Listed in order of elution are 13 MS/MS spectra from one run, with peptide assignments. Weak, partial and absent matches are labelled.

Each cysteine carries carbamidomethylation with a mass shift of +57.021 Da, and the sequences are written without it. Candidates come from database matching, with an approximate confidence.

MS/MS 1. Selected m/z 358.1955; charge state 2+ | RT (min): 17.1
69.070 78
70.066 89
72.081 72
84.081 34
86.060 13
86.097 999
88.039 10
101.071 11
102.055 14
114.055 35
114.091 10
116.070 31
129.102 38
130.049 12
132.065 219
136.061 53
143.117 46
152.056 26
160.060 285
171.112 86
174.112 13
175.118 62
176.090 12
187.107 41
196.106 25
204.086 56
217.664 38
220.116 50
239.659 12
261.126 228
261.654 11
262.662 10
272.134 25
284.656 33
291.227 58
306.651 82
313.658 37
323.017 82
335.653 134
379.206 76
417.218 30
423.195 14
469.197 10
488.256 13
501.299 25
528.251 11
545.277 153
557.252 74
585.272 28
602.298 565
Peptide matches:
1. IGGAQNR: 90%
PTMs: none
Calculated mass: 714.3773 Da
Matched peaks:
imm L/I: 86.097
imm Q: 101.071
a2: 143.117
b2: 171.112
y1: 175.118
y2-NH3: 272.134
y3: 417.218
y4: 488.256
y5-NH3: 528.251
y5: 545.277
y6-NH3: 585.272
y6: 602.298

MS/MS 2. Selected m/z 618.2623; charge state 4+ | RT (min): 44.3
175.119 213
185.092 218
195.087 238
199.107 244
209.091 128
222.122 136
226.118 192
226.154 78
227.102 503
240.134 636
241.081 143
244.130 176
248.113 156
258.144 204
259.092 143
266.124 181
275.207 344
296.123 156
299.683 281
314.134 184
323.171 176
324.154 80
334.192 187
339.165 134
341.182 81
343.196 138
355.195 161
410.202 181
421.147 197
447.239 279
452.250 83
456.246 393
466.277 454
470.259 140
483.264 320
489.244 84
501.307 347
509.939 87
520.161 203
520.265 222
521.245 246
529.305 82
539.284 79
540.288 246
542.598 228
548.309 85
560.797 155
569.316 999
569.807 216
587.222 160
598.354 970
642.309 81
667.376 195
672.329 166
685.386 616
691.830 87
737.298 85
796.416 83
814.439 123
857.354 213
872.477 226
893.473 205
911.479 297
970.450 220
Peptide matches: not identified

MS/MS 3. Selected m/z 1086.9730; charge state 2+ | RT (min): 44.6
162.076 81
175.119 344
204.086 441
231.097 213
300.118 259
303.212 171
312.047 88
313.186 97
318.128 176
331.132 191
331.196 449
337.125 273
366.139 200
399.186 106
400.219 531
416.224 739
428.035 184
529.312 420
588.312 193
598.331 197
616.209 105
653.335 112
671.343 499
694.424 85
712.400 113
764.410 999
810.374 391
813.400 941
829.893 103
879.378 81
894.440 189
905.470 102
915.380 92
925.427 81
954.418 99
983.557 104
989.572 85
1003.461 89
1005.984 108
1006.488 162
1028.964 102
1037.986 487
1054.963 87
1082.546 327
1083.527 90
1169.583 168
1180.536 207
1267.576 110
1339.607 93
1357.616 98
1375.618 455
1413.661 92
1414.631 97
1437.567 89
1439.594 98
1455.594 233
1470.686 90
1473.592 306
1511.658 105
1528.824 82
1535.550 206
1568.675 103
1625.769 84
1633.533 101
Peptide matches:
1. TESVTSGPM[Oxidation]SPEGSPSKS[Phospho]PSK: 98%
PTMs: oxidation on M9 and phosphorylation on S18
Calculated mass: 2171.9294 Da
Matched peaks:
b2: 231.097
b3-H2O: 300.118
y3-H2O: 313.186
b3: 318.128
y3: 331.196
b4-H2O: 399.186
y4-H3PO4: 400.219
y7-H3PO4: 712.400
y7: 810.374
y17-H3PO4^2: 829.893
y9: 954.418
parent-H3PO4^2: 1037.986
y11-H3PO4: 1082.546
y12-H3PO4: 1169.583
y11: 1180.536
y12: 1267.576
y14-H3PO4: 1413.661
y15-H3PO4: 1470.686
y14: 1511.658
y15: 1568.675

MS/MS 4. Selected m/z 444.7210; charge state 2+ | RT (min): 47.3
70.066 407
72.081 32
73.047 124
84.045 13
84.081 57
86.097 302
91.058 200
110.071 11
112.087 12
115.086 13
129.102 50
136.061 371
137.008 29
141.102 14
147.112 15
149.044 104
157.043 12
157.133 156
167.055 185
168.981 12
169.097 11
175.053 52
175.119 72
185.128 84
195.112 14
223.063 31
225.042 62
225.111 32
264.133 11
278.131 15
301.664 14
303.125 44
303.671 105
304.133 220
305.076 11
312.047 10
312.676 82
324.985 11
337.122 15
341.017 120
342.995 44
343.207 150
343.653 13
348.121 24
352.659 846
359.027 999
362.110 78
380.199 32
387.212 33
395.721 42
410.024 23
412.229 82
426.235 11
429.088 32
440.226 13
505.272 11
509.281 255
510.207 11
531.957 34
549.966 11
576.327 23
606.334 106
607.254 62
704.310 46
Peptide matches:
1. LAPPS[Phospho]PAR: 85%
2. another sequence or form: 15%
PTMs: phosphorylation on S5
Calculated mass: 887.4266 Da
Matched peaks:
imm P: 70.066
imm L/I: 86.097
imm R-NH3: 112.087
internal-AP-CO: 141.102
a2: 157.133
internal-AP: 169.097
y1: 175.119
b2: 185.128
internal-PP: 195.112
y6-H3PO4^2: 303.671
y5^2: 304.133
y3: 343.207
y6-H2O^2: 343.653
y6^2: 352.659
internal-PPS[Phospho]: 362.110
y4-H3PO4: 412.229
y5-H3PO4: 509.281
y4: 510.207
y6-H3PO4: 606.334
y5: 607.254
y6: 704.310

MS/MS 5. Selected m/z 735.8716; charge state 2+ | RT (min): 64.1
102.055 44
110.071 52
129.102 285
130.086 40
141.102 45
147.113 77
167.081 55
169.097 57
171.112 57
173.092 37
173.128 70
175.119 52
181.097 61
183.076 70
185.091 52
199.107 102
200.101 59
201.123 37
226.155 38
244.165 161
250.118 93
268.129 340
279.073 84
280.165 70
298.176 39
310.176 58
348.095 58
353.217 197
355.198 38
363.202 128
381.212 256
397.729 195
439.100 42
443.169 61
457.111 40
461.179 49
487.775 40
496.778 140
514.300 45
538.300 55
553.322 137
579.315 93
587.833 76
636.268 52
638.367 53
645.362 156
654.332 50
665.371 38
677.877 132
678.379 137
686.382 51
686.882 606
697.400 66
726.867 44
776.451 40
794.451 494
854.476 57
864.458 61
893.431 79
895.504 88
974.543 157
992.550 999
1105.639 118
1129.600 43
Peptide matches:
1. T[Phospho]PSLPTPPAREPK: 70%
2. TPS[Phospho]LPTPPAREPK: 25%
Matched peaks for the first candidate:
imm E: 102.055
y1-H2O: 129.102
y1-NH3: 130.086
internal-PA-CO: 141.102
y1: 147.113
internal-PS-H2O: 167.081
internal-PA: 169.097
internal-PT-CO: 171.112
internal-SL-CO: 173.128
b2-H3PO4: 181.097
internal-PS: 185.091
internal-PT: 199.107
internal-SL: 201.123
y2-H2O: 226.155
y2: 244.165
b3-H3PO4: 268.129
b2: 279.073
internal-PSL-H2O: 280.165
internal-PSL: 298.176
b3-H2O: 348.095
y3-H2O: 355.198
b4-H3PO4: 381.212
y7^2: 397.729
b4-H2O: 461.179
y9-H2O^2: 487.775
y9^2: 496.778
y10^2: 553.322
b6-H3PO4: 579.315
y11-H2O^2: 587.833
y12^2: 645.362
parent-H3PO4^2: 686.882
y6: 697.400
parent-H2O^2: 726.867
y7: 794.451
y8: 895.504
y9-H2O: 974.543
y9: 992.550
y10: 1105.639
b11-H3PO4: 1129.600

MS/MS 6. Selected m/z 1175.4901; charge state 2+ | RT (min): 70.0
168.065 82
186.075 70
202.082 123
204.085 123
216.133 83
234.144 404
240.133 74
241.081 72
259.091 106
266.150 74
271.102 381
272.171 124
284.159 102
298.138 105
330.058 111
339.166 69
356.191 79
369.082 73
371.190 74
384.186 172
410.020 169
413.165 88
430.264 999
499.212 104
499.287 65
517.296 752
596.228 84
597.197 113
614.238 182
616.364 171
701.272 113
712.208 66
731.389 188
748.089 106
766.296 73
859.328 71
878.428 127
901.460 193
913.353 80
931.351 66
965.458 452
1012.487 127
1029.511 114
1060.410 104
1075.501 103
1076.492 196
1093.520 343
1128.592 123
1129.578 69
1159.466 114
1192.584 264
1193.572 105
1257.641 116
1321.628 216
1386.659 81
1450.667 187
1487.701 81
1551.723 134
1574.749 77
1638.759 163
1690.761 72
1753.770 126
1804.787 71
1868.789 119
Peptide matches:
1. SNS[Phospho]LDDSTEEVQSM[Oxidation]DVSPVSK: 98%
PTMs: phosphorylation on S3 and oxidation on M14
Calculated mass: 2348.9567 Da
Matched peaks:
b2: 202.082
y2-H2O: 216.133
y2: 234.144
internal-EE-H2O: 241.081
internal-EE: 259.091
internal-VSP-H2O: 266.150
b3-H3PO4: 271.102
internal-VSP: 284.159
b3: 369.082
internal-SPVS: 371.190
b4-H3PO4: 384.186
y4: 430.264
b5-H3PO4: 499.212
y5-H2O: 499.287
y5: 517.296
b5: 597.197
b6-H3PO4: 614.238
y6: 616.364
b7-H3PO4: 701.272
b6: 712.208
y7: 731.389
y8: 878.428
y9-CH4SO: 901.460
b9-H3PO4: 931.351
y9: 965.458
y10-CH4SO: 1029.511
b10-H3PO4: 1060.410
y10-H2O: 1075.501
y10-NH3: 1076.492
y10: 1093.520
y11-CH4SO: 1128.592
b11-H3PO4: 1159.466
y11: 1192.584
y12: 1321.628
y13: 1450.667
y14: 1551.723
y15-CH4SO: 1574.749
y15: 1638.759
y16: 1753.770
y17: 1868.789

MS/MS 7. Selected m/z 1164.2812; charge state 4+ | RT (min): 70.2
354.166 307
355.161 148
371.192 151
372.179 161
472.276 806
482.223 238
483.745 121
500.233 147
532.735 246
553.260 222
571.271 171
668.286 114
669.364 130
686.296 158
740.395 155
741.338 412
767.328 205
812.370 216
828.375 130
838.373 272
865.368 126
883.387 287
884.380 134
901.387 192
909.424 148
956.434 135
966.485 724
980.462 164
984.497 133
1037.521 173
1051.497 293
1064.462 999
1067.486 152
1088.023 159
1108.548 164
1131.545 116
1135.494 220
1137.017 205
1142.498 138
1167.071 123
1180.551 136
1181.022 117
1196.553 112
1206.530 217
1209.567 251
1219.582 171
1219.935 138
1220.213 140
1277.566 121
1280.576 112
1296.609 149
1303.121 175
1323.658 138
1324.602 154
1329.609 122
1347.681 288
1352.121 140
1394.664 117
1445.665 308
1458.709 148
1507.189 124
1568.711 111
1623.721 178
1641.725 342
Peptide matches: none found

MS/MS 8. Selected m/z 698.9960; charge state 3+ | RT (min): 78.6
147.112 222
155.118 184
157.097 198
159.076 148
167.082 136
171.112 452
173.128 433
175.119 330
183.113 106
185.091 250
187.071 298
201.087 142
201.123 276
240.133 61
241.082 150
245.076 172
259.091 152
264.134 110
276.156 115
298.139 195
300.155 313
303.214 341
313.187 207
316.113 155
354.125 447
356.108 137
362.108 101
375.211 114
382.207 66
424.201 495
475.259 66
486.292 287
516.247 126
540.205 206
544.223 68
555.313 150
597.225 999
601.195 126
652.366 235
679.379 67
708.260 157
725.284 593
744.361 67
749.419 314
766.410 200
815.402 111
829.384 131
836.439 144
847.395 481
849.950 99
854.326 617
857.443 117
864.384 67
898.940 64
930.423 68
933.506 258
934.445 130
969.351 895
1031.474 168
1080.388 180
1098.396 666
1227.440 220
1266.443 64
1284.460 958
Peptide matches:
1. LSPSKS[Phospho]PSLSPSPPS[Phospho]PLEK: 60%
2. LSPSKSPS[Phospho]LSPSPPS[Phospho]PLEK: 20%
3. LSPS[Phospho]KSPSLSPSPPS[Phospho]PLEK: 10%
Matched peaks for the first candidate:
y1: 147.112
a2: 173.128
b2-H2O: 183.113
b2: 201.123
y2: 276.156
internal-PSK: 313.187
internal-PPS[Phospho]: 362.108
y7-H3PO4^2: 375.211
y7^2: 424.201
y4: 486.292
y9^2: 516.247
y5-H3PO4: 555.313
y6-H3PO4: 652.366
b7-H3PO4: 679.379
y7-H3PO4: 749.419
b8-H3PO4: 766.410
y7-H2O: 829.384
y7: 847.395
b8: 864.384
y17-H3PO4^2: 898.940
y9-H3PO4: 933.506
y9: 1031.474

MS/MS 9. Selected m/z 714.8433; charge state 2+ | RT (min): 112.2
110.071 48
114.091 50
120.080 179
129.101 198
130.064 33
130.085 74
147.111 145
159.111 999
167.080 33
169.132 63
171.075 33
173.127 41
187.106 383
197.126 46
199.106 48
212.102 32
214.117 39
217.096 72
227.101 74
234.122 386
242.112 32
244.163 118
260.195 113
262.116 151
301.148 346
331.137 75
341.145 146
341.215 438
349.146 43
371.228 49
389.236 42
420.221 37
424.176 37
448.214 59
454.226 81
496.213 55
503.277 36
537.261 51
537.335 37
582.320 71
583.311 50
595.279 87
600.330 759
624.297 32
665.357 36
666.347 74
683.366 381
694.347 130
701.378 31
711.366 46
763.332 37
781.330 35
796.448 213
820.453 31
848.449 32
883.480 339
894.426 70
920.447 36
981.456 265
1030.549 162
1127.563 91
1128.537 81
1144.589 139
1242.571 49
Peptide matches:
1. SVNFSLT[Phospho]PNEIK: 99%
PTMs: phosphorylation on T7
Calculated mass: 1427.6698 Da
Matched peaks:
imm F: 120.080
y1-H2O: 129.101
y1-NH3: 130.085
y1: 147.111
a2: 159.111
b2: 187.106
internal-PN: 212.102
internal-VN: 214.117
internal-NF-CO: 234.122
y2: 260.195
internal-NF: 262.116
b3: 301.148
internal-NFS-H2O: 331.137
internal-PNE: 341.145
internal-NFS: 349.146
y3-H2O: 371.228
y3: 389.236
a4: 420.221
b4: 448.214
internal-PNEI: 454.226
y4: 503.277
y5-H2O: 582.320
y5: 600.330
y6-H3PO4: 683.366
y6-H2O: 763.332
y7-H3PO4: 796.448
y8-H3PO4: 883.480
y7: 894.426
y8: 981.456
y9-H3PO4: 1030.549
y10-H3PO4: 1144.589
y10: 1242.571

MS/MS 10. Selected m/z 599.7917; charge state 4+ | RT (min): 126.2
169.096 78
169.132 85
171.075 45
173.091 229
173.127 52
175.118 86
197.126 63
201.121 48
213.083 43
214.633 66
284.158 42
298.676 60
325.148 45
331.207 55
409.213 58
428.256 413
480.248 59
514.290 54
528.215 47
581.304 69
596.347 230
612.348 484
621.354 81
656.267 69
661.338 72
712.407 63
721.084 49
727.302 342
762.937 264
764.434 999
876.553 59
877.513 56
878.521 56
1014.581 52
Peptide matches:
1. S[Phospho]PTMEQAVQTASAHLPAPAPVGR: 80%
2. another sequence or form: 20%
Matched peaks:
internal-PA: 169.096
internal-PV-CO: 169.132
internal-TA: 173.091
y1: 175.118
internal-PV: 197.126
y4^2: 214.633
y6^2: 298.676
y3: 331.207
internal-SAHL: 409.213
y4: 428.256
b5-H3PO4: 528.215
y6: 596.347
b6-H3PO4: 656.267
b7-H3PO4: 727.302
y8: 764.434
y9: 877.513
y9 iso1: 878.521
y10: 1014.581

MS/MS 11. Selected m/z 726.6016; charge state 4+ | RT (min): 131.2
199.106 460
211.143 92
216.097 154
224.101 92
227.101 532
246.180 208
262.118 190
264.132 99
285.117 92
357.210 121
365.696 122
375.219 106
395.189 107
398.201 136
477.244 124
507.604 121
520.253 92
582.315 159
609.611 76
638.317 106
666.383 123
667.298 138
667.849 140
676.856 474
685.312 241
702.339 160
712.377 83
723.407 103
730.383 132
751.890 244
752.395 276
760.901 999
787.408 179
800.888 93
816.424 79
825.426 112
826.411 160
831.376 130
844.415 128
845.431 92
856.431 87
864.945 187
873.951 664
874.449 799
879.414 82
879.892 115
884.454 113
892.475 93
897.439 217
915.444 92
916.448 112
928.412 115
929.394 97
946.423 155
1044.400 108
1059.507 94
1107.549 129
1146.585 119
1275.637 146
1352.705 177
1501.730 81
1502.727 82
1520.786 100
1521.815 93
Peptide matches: unknown

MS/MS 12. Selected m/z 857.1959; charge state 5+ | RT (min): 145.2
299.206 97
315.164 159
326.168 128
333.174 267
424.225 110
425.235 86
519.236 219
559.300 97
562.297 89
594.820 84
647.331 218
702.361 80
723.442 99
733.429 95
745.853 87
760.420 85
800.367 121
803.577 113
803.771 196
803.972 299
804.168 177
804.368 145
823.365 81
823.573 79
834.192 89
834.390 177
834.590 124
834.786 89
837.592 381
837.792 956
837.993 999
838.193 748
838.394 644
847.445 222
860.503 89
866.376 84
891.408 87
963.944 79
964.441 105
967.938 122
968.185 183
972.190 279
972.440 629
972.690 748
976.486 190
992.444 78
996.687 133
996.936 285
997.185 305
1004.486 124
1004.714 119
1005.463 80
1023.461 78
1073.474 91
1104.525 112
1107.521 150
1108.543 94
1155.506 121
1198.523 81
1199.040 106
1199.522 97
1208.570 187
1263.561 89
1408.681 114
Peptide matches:
1. VAKPDLVHQEAVDKEESYES[Phospho]SGEHESLTMESLKADEGK: 40%
2. VAKPDLVHQEAVDKEESYESS[Phospho]GEHESLTMESLKADEGK: 30%
3. VAKPDLVHQEAVDKEES[Phospho]YESSGEHESLTMESLKADEGK: 5%
4. VAKPDLVHQEAVDKEESYESSGEHES[Phospho]LTMESLKADEGK: 5%
Matched peaks for the first candidate:
b3: 299.206
y3-H2O: 315.164
y9^3: 326.168
y3: 333.174
y8^2: 424.225
internal-PDLV: 425.235
y5: 519.236
b10^2: 559.300
internal-PDLVH: 562.297
b11^2: 594.820
y6: 647.331
b7: 723.442
y7: 760.420
parent-H3PO4^5: 837.592
parent-H3PO4^5 iso1: 837.792
parent-H3PO4^5 iso2: 837.993
parent-H3PO4^5 iso3: 838.193
y8: 847.445
b8: 860.503
y9: 976.486
y20-H3PO4^2: 1073.474
y10: 1107.521
y22-H3PO4^2: 1198.523
y11: 1208.570
y13: 1408.681

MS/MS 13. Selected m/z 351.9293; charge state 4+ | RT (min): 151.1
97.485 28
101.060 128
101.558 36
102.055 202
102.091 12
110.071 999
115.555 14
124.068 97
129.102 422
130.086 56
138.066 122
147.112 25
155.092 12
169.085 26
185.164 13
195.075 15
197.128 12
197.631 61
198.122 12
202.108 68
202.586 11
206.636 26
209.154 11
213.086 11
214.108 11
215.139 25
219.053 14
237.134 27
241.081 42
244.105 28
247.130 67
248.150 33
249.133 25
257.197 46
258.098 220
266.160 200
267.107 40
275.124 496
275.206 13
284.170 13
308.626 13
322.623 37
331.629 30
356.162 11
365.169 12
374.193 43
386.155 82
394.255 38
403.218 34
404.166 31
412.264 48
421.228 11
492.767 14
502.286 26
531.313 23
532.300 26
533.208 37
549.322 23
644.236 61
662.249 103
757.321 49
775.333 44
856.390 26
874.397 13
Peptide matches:
1. RCSEEKPEGGKK: 50%
2. another sequence or form: 50%
Matched peaks:
imm E: 102.055
y1-H2O: 129.102
y1-NH3: 130.086
y1: 147.112
b3^2: 202.586
b4-H2O^2: 258.098
b4^2: 267.107
y2: 275.206
b5-H2O^2: 322.623
b5^2: 331.629
b3-H2O: 386.155
b3: 404.166
b4: 533.208
b5-H2O: 644.236
b5: 662.249

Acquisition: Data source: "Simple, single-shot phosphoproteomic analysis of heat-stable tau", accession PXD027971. The study's record names Macaca mulatta and Rattus norvegicus. Protein cleavage by trypsin. Data acquired on Q Exactive.